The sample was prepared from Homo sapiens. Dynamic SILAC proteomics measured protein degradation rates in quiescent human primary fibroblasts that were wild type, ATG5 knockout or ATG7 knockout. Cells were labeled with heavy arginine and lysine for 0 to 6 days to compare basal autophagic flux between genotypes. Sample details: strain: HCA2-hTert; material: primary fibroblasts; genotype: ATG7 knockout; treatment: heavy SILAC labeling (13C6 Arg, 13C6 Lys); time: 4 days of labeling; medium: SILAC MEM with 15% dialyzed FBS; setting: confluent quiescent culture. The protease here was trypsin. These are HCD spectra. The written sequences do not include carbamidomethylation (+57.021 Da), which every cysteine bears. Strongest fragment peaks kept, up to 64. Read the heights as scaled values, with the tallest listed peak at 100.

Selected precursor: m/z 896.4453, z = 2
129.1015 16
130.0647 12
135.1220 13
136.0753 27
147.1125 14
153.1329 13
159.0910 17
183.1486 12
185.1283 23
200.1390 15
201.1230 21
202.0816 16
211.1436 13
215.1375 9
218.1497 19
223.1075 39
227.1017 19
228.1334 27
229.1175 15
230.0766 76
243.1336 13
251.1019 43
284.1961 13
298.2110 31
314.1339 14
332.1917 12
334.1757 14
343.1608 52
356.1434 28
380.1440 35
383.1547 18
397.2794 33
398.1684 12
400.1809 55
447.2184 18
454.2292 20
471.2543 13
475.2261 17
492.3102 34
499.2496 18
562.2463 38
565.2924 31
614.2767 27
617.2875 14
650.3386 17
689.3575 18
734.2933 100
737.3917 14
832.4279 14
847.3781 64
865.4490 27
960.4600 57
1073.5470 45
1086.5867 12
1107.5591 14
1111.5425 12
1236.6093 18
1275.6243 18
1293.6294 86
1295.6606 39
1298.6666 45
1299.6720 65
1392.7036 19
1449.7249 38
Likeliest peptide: NDLGVGYLLIGDN[Deamidated]DNAK (prob. 98%)
Modifications: deamidation on N13
Chemical formula: C77H122N20O29
Error: +4.1 ppm
Intensity explained: 54%
From protein: Aspartyl/asparaginyl beta-hydroxylase (ASPH, Q12797)
Residues: 458-474
Order not fixed by the main ion series: N1-D2, G11-D12
Identified fragments:
129.10: y1-H2O
136.08: imm Y
147.11: y1
200.14: y2-H2O
201.12: y2-NH3
202.08: a2
218.15: y2
229.12: internal DL
230.08: b2
284.20: internal LIG
332.19: y3
334.18: internal GYL
343.16: b3
383.15: b4-NH3
397.28: internal LLIG
400.18: b4
447.22: y4
471.25: a5
499.25: b5
562.25: y5
734.29: y7
847.38: y8
960.46: y9
1073.55: y10
1236.61: y11
1275.62: y12-H2O
1293.63: y12
1392.70: y13
1449.72: y14